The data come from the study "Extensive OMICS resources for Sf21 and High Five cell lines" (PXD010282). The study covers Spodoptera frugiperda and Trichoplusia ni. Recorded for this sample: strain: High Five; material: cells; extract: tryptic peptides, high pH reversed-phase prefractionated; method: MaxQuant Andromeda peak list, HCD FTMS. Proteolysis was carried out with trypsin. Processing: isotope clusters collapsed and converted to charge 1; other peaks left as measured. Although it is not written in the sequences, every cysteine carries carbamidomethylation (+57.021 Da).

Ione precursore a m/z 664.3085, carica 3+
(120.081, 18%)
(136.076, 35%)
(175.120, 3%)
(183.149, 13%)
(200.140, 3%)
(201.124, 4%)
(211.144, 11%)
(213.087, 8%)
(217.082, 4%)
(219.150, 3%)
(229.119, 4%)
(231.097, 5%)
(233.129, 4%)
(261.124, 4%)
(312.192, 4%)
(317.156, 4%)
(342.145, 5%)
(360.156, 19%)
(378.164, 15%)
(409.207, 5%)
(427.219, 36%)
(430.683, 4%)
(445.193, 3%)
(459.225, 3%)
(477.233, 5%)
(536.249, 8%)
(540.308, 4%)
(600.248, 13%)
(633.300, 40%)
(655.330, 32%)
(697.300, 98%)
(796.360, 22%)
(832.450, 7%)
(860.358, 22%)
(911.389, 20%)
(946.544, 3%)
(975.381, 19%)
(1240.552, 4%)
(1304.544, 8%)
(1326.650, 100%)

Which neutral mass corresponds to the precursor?
That works out to 1989.904 Da: (m/z − 1.00728) × 3.

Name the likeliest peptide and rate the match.
ETFVPLTDIDYPYM[Oxidation]RD, probability 0.99

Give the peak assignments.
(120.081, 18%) [immonium F]
(136.076, 35%) [immonium Y]
(175.120, 3%) [?]
(183.149, 13%) [PL-28 internal]
(200.140, 3%) [?]
(201.124, 4%) [DI-28 internal]
(211.144, 11%) [PL internal]
(213.087, 8%) [b2-18]
(217.082, 4%) [TD internal]
(219.150, 3%) [?]
(229.119, 4%) [DI internal]
(231.097, 5%) [b2]
(233.129, 4%) [YP-28 internal]
(261.124, 4%) [YP internal]
(312.192, 4%) [PLT internal]
(317.156, 4%) [?]
(342.145, 5%) [?]
(360.156, 19%) [b3-18]
(378.164, 15%) [b3]
(409.207, 5%) [?]
(427.219, 36%) [PLTD internal]
(430.683, 4%) [y6^2]
(445.193, 3%) [TDID internal]
(459.225, 3%) [b4-18]
(477.233, 5%) [b4]
(536.249, 8%) [y4-64]
(540.308, 4%) [?]
(600.248, 13%) [y4]
(633.300, 40%) [y5-64]
(655.330, 32%) [PLTDID internal]
(697.300, 98%) [y5]
(796.360, 22%) [y6-64]
(832.450, 7%) [?]
(860.358, 22%) [y6]
(911.389, 20%) [y7-64]
(946.544, 3%) [?]
(975.381, 19%) [y7]
(1240.552, 4%) [y10-64]
(1304.544, 8%) [y10]
(1326.650, 100%) [?]

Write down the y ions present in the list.
y4, y5, y6, y7 and y10.

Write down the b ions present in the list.
b2, b3 and b4.